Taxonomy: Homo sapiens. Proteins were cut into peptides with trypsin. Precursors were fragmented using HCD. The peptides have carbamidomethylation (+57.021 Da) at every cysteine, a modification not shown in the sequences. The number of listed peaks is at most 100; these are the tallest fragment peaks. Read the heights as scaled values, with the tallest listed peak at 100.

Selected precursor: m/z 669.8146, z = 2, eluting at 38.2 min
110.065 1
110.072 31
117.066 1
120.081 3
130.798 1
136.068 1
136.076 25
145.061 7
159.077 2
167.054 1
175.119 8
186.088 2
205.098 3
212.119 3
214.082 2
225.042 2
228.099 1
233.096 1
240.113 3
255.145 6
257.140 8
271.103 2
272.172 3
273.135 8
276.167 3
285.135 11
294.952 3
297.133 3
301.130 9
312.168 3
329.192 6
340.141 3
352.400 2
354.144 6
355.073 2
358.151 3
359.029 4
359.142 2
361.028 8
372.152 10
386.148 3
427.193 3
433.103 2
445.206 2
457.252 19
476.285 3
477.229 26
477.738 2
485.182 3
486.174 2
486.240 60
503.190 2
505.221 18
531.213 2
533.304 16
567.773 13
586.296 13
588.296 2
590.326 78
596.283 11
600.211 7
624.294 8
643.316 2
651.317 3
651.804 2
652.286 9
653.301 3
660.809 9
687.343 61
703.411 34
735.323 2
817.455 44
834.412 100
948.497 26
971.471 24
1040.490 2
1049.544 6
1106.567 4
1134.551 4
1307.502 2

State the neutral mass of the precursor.
1337.615 Da; that is (m/z − 1.00728) times 2.

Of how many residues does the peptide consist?
Peptide length = 11 residues.

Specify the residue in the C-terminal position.
Residue: arginine (R).

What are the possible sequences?
FGYHFTQ[Deamidated]QGPR
Reliability: 0.95

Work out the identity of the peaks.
[(834.412, "y7"), (687.343, "y6"), (486.240, "y8 2+"), (110.072, "imm H"), (477.229, "y8-H2O 2+"), (136.076, "imm Y"), (971.471, "y8"), (457.252, "y4"), (505.221, "b4"), (586.296, "y5"), (567.773, "y9 2+"), (285.135, "y5-NH3 2+"), (596.283, "y10 2+"), (660.809, "parent-H2O 2+"), (652.286, "b5"), (301.130, "int(YH)"), (624.294, "a5"), (175.119, "y1"), (273.135, "int(YH-CO)"), (255.145, "y2-NH3"), (329.192, "y3"), (358.151, "int(GYH)"), (205.098, "b2"), (312.168, "y3-NH3"), (120.081, "imm F"), (272.172, "y2"), (735.323, "b6-H2O"), (186.088, "int(QG)")]

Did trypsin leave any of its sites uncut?
None were missed.